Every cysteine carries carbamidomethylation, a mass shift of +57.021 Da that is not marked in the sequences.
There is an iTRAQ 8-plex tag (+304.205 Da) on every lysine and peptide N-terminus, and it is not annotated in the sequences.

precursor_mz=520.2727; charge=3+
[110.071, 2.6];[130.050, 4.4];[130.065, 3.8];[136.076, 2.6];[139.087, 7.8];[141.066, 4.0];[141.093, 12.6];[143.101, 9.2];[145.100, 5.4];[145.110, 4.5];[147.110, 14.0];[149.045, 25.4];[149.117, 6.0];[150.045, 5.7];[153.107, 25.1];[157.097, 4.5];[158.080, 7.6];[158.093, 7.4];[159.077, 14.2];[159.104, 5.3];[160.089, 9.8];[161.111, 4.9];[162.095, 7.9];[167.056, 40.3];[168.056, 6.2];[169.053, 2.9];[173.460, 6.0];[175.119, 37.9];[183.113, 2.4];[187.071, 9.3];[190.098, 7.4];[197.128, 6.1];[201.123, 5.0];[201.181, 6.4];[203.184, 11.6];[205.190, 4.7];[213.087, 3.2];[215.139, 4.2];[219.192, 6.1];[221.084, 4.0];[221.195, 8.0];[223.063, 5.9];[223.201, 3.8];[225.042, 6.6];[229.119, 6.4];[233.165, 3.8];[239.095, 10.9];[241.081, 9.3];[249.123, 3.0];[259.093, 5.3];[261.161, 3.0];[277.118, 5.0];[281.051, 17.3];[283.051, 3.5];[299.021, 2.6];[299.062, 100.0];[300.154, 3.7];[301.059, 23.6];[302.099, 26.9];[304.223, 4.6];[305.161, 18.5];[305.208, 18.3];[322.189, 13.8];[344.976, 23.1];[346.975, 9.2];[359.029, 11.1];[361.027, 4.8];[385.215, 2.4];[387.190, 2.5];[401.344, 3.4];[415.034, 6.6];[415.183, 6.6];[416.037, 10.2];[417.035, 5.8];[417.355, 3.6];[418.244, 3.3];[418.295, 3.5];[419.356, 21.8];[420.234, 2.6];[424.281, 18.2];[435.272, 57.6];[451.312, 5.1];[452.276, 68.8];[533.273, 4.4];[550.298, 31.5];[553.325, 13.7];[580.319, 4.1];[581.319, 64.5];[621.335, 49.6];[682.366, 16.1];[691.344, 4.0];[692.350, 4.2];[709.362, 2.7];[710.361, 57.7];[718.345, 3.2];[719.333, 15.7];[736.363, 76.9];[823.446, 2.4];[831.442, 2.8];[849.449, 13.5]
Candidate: FEELN[+0.9840]ADLFR
Est. probability: 0.99
Modified residues: deamidation on N5
Precursor error: -1.2 ppm
Share of listed intensity explained: 52%
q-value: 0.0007
Neutral mass: 1557.796 Da
Fragment assignments:
158.093	y1-NH3+
159.077	int N[+0.9840]A-CO
175.119	y1+
187.071	int N[+0.9840]A
201.123	int LN[+0.9840]-CO
229.119	int LN[+0.9840]
233.165	int LF-CO
241.081	int EE-H2O
259.093	int EE
261.161	int LF
300.154	int LN[+0.9840]A
302.099	int N[+0.9840]AD
305.161	y2-NH3+
322.189	y2+
415.183	int LN[+0.9840]AD
418.244	y3-NH3+
424.281	a1+
435.272	y3+
452.276	b1+
533.273	y4-NH3+
550.298	y4+
553.325	a2+
581.319	b2+
621.335	y5+
682.366	a3+
692.350	b3-H2O+
710.361	b3+
718.345	y6-H2O+
719.333	y6-NH3+
736.363	y6+
823.446	b4+
831.442	y7-H2O+
849.449	y7+

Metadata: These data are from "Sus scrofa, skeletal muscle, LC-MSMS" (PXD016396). The material is from Sus scrofa domesticus. Experimental condition: run type: fraction series; strain: Duroc x Landrace x Large White crossbred; material: longissimus dorsi skeletal muscle; multiplexed diets: control (1.31% lysine), lysine deficiency (0.83% lysine), lysine rescue, pooled reference; fraction: 10. The proteins were cleaved with trypsin. Spectra from Orbitrap Fusion, fragmentation method HCD.